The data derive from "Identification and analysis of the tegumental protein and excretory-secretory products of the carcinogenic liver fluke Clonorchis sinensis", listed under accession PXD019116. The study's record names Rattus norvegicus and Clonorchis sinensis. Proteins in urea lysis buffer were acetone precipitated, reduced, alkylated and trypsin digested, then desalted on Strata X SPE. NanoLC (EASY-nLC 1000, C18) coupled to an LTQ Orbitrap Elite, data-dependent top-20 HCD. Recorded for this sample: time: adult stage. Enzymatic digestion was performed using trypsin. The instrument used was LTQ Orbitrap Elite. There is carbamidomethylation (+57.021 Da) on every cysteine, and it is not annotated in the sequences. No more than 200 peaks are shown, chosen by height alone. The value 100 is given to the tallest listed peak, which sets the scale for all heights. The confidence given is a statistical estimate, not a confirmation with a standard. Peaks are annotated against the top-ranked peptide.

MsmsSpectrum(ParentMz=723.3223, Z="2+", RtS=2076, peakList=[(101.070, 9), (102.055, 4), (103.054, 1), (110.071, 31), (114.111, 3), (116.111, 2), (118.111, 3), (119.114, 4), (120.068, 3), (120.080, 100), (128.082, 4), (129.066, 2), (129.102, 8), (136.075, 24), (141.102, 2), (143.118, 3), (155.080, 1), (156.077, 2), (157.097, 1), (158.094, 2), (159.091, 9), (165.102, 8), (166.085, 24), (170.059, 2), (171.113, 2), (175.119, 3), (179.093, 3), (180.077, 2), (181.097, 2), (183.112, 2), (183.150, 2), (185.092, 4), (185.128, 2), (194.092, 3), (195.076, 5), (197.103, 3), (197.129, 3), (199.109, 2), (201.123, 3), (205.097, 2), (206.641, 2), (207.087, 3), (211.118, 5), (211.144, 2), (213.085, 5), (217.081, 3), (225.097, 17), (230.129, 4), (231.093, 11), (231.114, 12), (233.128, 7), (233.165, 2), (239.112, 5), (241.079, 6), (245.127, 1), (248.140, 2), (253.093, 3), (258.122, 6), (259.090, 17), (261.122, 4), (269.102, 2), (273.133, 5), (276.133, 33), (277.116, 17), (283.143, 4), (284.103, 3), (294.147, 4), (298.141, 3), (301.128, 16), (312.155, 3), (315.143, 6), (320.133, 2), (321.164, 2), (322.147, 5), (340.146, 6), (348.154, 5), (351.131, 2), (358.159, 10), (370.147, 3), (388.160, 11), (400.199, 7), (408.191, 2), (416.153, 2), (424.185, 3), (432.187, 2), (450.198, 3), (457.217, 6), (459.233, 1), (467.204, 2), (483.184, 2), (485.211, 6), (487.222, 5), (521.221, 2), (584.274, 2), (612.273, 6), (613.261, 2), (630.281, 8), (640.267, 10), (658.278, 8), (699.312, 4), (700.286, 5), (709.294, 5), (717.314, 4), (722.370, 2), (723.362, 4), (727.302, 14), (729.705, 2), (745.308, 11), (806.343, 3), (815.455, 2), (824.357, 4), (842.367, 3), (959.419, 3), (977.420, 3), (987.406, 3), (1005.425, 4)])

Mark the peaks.
166.085 y1 +F, 294.147 y2 +Q, 259.090 b2 +EE, 358.159 b3 +V, 521.221 b4 +Y, 658.278 b5 +H, 745.308 b6 +S, 842.367 b7 +P, 1005.425 b8 +Y, 276.133 y2-H2O, 277.116 y2-NH3, 424.185 y3-NH3, 241.079 b2-H2O, 340.146 b3-H2O, 640.267 b5-H2O, 727.302 b6-H2O, 824.357 b7-H2O, 987.406 b8-H2O, 102.055 a1, 231.093 a2, 630.281 a5, 717.314 a6, 157.097 internal SP-CO, 185.092 internal SP, 197.103 internal HS-CO, 207.087 internal HS-H2O, 225.097 internal HS, 233.128 internal PY-CO, 261.122 internal PY, 273.133 internal YH-CO, 301.128 internal YH, 322.147 internal HSP, 348.154 internal SPY, 370.147 internal YHS-H2O, 388.160 internal YHS, 400.199 internal VYH, 408.191 internal PYF, 485.211 internal YHSP, 101.070 immonium Q, 110.071 immonium H, 120.080 immonium F, 136.075 immonium Y

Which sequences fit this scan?
EEVYHSPYFQF
Reliability: very high

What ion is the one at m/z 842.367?
The ion observed at m/z 842.367 is b7. It represents the first 7 residues (EEVYHSP), charge 1+.

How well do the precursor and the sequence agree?
The calculated m/z is 723.3222, so the error is +0.1 ppm.

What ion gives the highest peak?
At m/z 120.080 the ion is immonium F, which denotes the immonium ion of phenylalanine.